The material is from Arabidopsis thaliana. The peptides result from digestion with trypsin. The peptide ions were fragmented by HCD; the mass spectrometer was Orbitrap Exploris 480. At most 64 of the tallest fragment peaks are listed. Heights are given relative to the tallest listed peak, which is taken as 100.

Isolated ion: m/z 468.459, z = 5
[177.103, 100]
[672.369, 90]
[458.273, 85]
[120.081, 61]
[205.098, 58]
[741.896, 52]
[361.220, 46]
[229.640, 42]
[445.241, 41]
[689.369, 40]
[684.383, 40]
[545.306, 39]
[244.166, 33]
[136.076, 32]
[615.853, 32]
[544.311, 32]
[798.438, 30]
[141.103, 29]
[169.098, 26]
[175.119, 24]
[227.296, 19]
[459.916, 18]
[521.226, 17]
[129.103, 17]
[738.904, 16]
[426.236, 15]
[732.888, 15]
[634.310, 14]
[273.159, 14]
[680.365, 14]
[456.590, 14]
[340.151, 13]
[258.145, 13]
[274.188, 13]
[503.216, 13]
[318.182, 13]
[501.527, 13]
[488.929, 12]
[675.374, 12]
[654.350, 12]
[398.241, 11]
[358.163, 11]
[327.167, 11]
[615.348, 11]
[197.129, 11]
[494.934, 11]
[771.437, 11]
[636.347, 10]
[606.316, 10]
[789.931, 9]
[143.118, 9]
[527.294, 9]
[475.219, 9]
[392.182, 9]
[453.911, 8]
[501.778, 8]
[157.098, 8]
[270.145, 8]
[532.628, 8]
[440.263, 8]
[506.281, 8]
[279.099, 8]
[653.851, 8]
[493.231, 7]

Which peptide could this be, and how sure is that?
GFLPATGVLN(deam)HYRPVAVSPSVR
How sure: almost certain, 99%

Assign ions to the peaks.
y1 = 175.12, y2 = 274.19, y3 = 361.22, y4 = 458.27, y4²⁺ = 229.64, y5 = 545.31, y5²⁺ = 273.16, y11²⁺ = 615.85, y12²⁺ = 684.38, y12³⁺ = 456.59, y13²⁺ = 741.90, y13³⁺ = 494.93, y14²⁺ = 798.44, y14³⁺ = 532.63, b2 = 205.10, b3 = 318.18, y4-H2O = 440.26, y5-H2O = 527.29, y12-H2O²⁺ = 675.37, y13-H2O²⁺ = 732.89, y14-NH3²⁺ = 789.93, a2 = 177.10, GV-CO internal = 129.10, PA-CO internal = 141.10, GV internal = 157.10, PA internal = 169.10, PV internal = 197.13, TGV internal = 258.15, PAT internal = 270.15, PATG internal = 327.17, PATGV internal = 426.24, imm. F = 120.08, imm. Y = 136.08

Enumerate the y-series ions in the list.
y1, y2, y3, y4, y5, y11, y12, y13 and y14.

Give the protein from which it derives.
Methylcrotonoyl-CoA carboxylase subunit alpha, mitochondrial (MCCA, Q42523), residues 384 to 405 (shared; other genes: 2).

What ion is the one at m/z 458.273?
The peak at m/z 458.273 comes from y4, that is, the last 4 residues (PSVR), charge 1+.